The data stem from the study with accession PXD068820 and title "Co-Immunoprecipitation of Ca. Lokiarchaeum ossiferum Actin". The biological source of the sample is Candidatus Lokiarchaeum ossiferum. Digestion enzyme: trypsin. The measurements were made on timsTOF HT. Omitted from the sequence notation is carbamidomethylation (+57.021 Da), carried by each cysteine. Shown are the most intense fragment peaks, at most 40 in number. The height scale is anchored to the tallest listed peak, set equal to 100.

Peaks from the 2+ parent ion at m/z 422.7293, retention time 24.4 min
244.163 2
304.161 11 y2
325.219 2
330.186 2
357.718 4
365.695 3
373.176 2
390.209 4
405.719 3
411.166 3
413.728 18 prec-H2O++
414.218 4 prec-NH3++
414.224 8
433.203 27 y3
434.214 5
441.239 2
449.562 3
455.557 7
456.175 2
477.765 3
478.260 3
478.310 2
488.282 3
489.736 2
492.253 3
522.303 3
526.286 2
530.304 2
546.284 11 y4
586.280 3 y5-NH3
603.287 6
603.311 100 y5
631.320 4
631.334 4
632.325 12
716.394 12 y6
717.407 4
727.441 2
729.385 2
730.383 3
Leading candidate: QIGLEER
Confidence: 0.99
Not ruled out: none
PTMs: none; Theoretical neutral mass: 843.4450 Da; Matched intensity: 62%; Bond coverage: 5 of 6; Order taken from the database: E6-R7